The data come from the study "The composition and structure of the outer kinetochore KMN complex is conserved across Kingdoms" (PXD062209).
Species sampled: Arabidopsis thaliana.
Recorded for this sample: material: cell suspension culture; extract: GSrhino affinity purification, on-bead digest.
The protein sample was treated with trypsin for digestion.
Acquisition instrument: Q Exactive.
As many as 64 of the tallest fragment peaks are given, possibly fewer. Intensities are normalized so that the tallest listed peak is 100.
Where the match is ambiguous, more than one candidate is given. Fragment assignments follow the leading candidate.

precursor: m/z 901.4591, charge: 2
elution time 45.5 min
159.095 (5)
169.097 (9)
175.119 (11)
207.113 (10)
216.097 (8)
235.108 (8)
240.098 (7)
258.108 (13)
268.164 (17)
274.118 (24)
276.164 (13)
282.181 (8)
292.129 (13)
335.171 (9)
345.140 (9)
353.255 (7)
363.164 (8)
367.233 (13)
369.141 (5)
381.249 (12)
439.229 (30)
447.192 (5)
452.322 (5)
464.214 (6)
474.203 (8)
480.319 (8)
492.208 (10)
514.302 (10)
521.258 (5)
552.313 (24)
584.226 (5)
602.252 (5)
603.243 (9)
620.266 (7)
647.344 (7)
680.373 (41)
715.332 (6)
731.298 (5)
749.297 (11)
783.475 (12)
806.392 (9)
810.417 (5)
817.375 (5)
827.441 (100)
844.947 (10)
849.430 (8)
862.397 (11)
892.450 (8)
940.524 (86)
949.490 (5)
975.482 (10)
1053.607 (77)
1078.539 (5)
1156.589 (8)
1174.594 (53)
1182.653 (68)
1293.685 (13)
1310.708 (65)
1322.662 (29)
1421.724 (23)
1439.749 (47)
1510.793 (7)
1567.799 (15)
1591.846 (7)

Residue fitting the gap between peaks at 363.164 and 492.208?
The residue mass of glutamate (E) is 129.043, which matches the gap of 129.044.

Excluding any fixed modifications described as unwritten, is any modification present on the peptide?
No modifications to list.

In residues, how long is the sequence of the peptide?
It contains 15 residues.

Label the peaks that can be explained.
y1	175.119
y2	276.164
y3	439.229
y4	552.313
y5	680.373
y6	827.441
y7	940.524
y8	1053.607
y9	1182.653
y10	1310.708
y11	1439.749
y12	1510.793
y13	1567.799
b2	235.108
b3	292.129
b4	363.164
b5	492.208
b6	620.266
b8	862.397
b9	975.482
y6-NH3	810.417
y10-NH3	1293.685
y10-NH3^2	647.344
b3-H2O	274.118
b5-H2O	474.203
b6-H2O	602.252
b6-NH3	603.243
b7-H2O	731.298
a2	207.113
a4	335.171
a5	464.214
parent-H2O^2	892.450
int(SGA)	216.097
int(EQ-H2O)	240.098
int(EQ)	258.108
int(SGAE)	345.140

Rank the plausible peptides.
FSGAEQELLFQLYTR
Reliability: near certain

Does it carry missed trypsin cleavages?
Missed sites: 0.

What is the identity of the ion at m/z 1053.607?
m/z 1053.607 is assigned as y8, that is, the last 8 residues (LLFQLYTR), charge 1+.